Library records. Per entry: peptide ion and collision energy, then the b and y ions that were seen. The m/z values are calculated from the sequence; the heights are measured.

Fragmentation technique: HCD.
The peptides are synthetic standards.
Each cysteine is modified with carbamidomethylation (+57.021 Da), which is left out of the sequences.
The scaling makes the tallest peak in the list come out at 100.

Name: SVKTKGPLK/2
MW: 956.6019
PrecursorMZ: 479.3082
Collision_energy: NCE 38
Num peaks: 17
147.1128 45 y1
187.1077 19 b2
260.1969 9 y2
315.2027 3 b3
349.7134 3 b7++
357.2496 28 y3
386.2580 27 y7++
414.2711 81 y4
416.2504 10 b4
435.7922 6 y8++
542.3661 34 y5
544.3453 2 b5
601.3668 4 b6
643.4138 100 y6
771.5087 96 y7
811.5036 4 b8
870.5771 2 y8

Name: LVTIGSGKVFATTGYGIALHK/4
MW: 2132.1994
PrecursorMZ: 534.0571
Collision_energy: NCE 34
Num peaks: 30
147.1128 42 y1
213.1598 97 b2
284.1717 59 y2
314.2074 26 b3
319.7029 7 y6++
397.2558 20 y3
401.2345 18 y7++
429.7452 14 y8++
468.2929 55 y4
480.2691 12 y9++
530.7929 8 y10++
566.3115 7 y11++
569.6457 10 y17+++
581.3770 18 y5
607.3403 7 y18+++
638.3984 100 y6
639.8457 10 y12++
748.4114 19 b15++
753.4274 5 y14++
781.9381 6 y15++
801.4617 35 y7
825.4541 6 y16++
853.9648 69 y17++
858.4832 81 y8
910.5069 12 y18++
959.5309 37 y9
1060.5786 20 y10
1131.6157 19 y11
1278.6841 31 y12
1377.7526 15 y13

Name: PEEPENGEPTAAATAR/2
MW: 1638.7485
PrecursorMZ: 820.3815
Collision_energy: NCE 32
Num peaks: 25
175.1190 6 y1
227.1026 62 b2
246.1561 2 y2
347.2037 5 y3
356.1452 56 b3
379.7114 3 y8++
418.2408 7 y4
453.1980 3 b4
489.2780 8 y5
560.3151 5 y6
582.2406 5 b5
642.8126 31 y13++
661.3628 2 y7
696.2835 3 b6
707.3339 3 y14++
753.3050 1 b7
758.4155 100 y8
882.3476 4 b8
887.4581 9 y9
944.4796 28 y10
1058.5225 21 y11
1187.5651 7 y12
1284.6179 61 y13
1413.6605 8 y14
1542.7030 2 y15

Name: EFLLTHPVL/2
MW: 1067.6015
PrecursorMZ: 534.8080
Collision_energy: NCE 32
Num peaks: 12
132.1019 27 y1
231.1703 6 y2
277.1183 54 b2
328.2231 100 y3
340.2105 3 y6++
390.2024 10 b3
396.7525 3 y7++
465.2820 59 y4
566.3297 62 y5
679.4138 92 y6
792.4978 61 y7
939.5662 3 y8

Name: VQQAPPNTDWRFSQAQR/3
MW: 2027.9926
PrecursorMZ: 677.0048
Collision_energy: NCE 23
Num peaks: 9
228.1343 30 b2
356.1928 14 b3
427.2299 14 b4
539.7807 8 y8++
753.3658 6 y12++
801.8922 100 y13++
837.4108 42 y14++
901.4401 71 y15++
1078.5541 1 y8

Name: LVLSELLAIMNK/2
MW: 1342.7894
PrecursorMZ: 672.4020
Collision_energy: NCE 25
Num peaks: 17
147.1128 11 y1
213.1598 95 b2
261.1557 14 y2
326.2438 13 b3
392.1962 29 y3
413.2758 10 b4
505.2803 28 y4
566.3257 10 y10++
576.3174 38 y5
655.4025 12 b6
689.4014 34 y6
768.4866 8 b7
802.4855 22 y7
839.5237 14 b8
931.5281 22 y8
1018.5601 60 y9
1131.6442 100 y10

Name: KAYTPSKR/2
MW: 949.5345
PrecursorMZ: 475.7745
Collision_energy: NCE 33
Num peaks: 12
175.1190 83 y1
200.1394 10 b2
303.2139 5 y2
363.2027 6 b3
390.2459 5 y3
411.7271 6 y7++
464.2504 6 b4
487.2987 57 y4
588.3464 38 y5
751.4097 95 y6
776.4301 4 b7
822.4468 100 y7

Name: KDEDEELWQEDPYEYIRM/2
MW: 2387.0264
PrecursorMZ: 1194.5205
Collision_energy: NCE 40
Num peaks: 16
244.1292 8 b2
306.1594 7 y2
373.1718 9 b3
419.2435 5 y3
488.1987 11 b4
582.3068 15 y4
617.2413 4 b5
711.3494 3 y5
746.2839 6 b6
859.3680 5 b7
874.4128 2 y6
971.4655 100 y7
1045.4473 2 b8
1086.4924 4 y8
1215.5350 2 y9
1343.5936 2 y10

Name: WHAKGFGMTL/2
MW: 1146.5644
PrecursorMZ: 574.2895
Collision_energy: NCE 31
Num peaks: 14
132.1019 28 y1
233.1496 78 y2
324.1455 100 b2
395.1826 22 b3
481.2498 44 y9++
508.7422 13 b9++
580.2991 6 b5
727.3674 12 b6
753.3964 13 y7
784.3889 10 b7
824.4335 65 y8
915.4294 37 b8
961.4924 17 y9
1016.4771 10 b9

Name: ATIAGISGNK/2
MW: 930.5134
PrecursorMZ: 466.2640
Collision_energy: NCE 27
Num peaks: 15
147.1128 2 y1
173.0921 25 b2
261.1557 3 y2
286.1761 12 b3
318.1772 6 y3
357.2133 9 b4
380.2216 17 y8++
405.2092 20 y4
414.2347 2 b5
430.7455 2 y9++
518.2933 8 y5
575.3148 81 y6
646.3519 100 y7
759.4359 39 y8
860.4836 2 y9

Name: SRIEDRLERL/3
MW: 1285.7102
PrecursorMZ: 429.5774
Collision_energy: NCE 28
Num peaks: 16
132.1019 4 y1
244.1404 8 b2
265.6685 3 y4++
288.2030 8 y2
343.7190 53 y5++
357.2245 4 b3
379.2012 15 b6++
401.2325 100 y6++
417.2456 17 y3
435.7432 3 b7++
465.7538 21 y7++
486.2671 60 b4
500.2645 16 b8++
522.2958 47 y8++
530.3297 22 y4
601.2940 32 b5